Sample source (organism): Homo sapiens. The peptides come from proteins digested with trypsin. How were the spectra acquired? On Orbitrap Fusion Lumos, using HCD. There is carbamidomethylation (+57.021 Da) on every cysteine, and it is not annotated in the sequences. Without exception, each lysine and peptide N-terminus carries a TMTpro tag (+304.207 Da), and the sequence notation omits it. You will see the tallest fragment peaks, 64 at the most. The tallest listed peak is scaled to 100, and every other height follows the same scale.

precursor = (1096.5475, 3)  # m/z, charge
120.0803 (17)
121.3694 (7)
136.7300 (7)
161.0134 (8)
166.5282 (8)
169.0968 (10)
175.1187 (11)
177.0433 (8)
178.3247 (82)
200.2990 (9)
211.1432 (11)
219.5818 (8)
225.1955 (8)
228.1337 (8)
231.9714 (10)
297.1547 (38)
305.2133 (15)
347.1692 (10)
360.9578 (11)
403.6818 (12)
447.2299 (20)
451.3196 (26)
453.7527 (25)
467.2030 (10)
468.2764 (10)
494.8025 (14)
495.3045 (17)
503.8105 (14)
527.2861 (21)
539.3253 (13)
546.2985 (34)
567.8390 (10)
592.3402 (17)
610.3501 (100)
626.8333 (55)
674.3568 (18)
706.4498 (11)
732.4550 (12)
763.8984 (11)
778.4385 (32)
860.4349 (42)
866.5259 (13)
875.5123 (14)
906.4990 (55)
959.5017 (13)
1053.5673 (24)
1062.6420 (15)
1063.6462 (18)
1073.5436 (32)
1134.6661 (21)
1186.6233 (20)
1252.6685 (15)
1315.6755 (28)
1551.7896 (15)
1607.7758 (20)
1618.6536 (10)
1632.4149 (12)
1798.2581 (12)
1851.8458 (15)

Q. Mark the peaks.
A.
y1 +R	175.12
y4 +NAS	447.23
y5 +V	546.30
y6 +Q	674.36
y7 +W	860.43
y8 +V	959.50
y9 +N	1073.54
y10 +L	1186.62
y11 +E	1315.68
y13 +YE	1607.78
y15 +DE	1851.85
b3 +GFT	610.35
b5 +PA	778.44
b6 +Q	906.50
b7 +F	1053.57
b9 +QA	1252.67
b3-H2O	592.34
int PA	169.10
int LN	228.13
int PAQ	297.15
int AQF	347.17
imm. F	120.08
intact tag	305.21

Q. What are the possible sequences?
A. GFTPAQFQAALDEYEELNVWQVNASR
Match probability: 0.99
Next best: n/a

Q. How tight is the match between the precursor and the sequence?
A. The error is -0.4 ppm, given a calculated m/z of 1096.5479.

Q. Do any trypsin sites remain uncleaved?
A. None present.

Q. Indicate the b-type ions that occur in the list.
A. b3, b5, b6, b7 and b9.

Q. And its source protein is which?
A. DNA replication licensing factor MCM7 (MCM7, P33993), residues 688 to 713.